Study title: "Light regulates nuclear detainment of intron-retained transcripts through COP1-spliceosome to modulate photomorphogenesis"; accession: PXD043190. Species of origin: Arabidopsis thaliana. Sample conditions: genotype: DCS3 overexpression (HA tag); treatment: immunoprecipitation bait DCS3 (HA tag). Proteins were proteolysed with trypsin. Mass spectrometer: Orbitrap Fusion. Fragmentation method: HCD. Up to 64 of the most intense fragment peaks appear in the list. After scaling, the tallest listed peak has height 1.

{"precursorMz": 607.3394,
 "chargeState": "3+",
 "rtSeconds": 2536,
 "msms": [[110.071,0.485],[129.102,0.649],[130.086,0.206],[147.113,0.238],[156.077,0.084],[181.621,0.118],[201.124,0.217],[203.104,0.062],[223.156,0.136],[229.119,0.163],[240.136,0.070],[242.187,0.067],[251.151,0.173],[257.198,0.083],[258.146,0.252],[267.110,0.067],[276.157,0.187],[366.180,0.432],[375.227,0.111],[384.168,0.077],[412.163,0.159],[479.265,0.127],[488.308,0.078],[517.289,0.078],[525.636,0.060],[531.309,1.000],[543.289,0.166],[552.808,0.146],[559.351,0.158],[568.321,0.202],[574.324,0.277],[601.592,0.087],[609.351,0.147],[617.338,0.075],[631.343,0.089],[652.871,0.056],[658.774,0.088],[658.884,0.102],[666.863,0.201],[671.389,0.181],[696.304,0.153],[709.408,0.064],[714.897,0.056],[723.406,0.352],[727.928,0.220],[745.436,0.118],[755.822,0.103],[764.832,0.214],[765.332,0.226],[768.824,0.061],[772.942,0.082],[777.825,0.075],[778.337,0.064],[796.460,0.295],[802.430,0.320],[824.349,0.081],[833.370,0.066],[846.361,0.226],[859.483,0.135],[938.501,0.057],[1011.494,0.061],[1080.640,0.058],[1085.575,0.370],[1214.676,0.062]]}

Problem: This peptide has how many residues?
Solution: It contains 15 residues.

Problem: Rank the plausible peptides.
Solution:
#1 VEHLKKPENWALVEK 99%

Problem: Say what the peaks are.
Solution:
ion	m/z
y1 +K	147.113
y2 +E	276.157
y3 +V	375.227
y4 +L	488.308
y5 +A	559.351
y6 +W	745.436
y7 +N	859.483
y9 +PE	1085.575
y9²⁺	543.289
y11²⁺ +KK	671.389
y12²⁺ +L	727.928
y13²⁺ +H	796.460
y13³⁺	531.309
y14³⁺ +E	574.324
b2 +VE	229.119
b3 +H	366.180
b4 +L	479.265
b4²⁺	240.136
b10²⁺	631.343
b11²⁺ +A	666.863
b12²⁺ +L	723.406
b13²⁺ +V	772.942
y1-H2O	129.102
y1-NH3	130.086
y2-H2O	258.146
b12-NH3²⁺	714.897
a2	201.124
int. HL-CO	223.156
int. LK	242.187
int. HL	251.151
int. KK	257.198
int. EH	267.110
immonium H	110.071